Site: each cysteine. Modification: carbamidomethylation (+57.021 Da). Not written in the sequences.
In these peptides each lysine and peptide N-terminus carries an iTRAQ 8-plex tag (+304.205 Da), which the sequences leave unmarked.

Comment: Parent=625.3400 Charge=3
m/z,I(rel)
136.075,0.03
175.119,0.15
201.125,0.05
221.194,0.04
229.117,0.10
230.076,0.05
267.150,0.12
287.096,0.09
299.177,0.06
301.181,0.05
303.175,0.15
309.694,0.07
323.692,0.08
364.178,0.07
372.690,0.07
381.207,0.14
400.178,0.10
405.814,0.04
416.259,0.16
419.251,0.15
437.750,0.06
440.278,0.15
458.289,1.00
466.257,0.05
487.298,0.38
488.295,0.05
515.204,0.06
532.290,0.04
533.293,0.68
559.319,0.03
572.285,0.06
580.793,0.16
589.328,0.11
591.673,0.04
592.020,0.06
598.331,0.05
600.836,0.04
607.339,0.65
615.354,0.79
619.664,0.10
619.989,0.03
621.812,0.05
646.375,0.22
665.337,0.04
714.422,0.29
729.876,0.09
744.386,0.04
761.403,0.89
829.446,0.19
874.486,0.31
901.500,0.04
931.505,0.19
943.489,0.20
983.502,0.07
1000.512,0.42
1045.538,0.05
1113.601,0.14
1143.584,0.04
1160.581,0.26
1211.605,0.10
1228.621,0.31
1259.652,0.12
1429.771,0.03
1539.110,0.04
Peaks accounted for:
| m/z | ion |
|---|---|
| 175.12 | y1 |
| 229.12 | internal ID |
| 230.08 | internal ND |
| 287.10 | internal GND |
| 303.18 | y2 |
| 400.18 | internal DLGN |
| 416.26 | y3 |
| 419.25 | b1 |
| 487.30 | y4 |
| 533.29 | b2 |
| 598.33 | y5-NH3 |
| 615.35 | y5 |
| 619.66 | parent-NH3+++ |
| 646.38 | b3 |
| 714.42 | y6 |
| 744.39 | b4-NH3 |
| 761.40 | b4 |
| 829.45 | y7 |
| 874.49 | b5 |
| 931.51 | b6 |
| 943.49 | y8 |
| 1000.51 | y9 |
| 1045.54 | b7 |
| 1113.60 | y10 |
| 1160.58 | b8 |
| 1211.61 | y11-NH3 |
| 1228.62 | y11 |
| 1259.65 | b9 |
Best hit: NNIDLGNDVQALQR
Conf.: 0.99
Modified residues: only the fixed ones | Molecular formula: C71[13C]7H132N25[15N]O27 | Share of listed intensity explained: 64% | Taxon: Phaeodactylum tricornutum | Precursor neutral mass: 1872.998 Da

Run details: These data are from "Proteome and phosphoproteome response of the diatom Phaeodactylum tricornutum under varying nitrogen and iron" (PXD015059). In terms of species, the sample is from Phaeodactylum tricornutum. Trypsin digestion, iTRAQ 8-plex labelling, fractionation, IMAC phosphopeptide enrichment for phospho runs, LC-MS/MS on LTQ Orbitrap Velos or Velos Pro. Conditions of this sample: material: cells. Digestion protease: trypsin. Instrument of acquisition: LTQ Orbitrap Velos.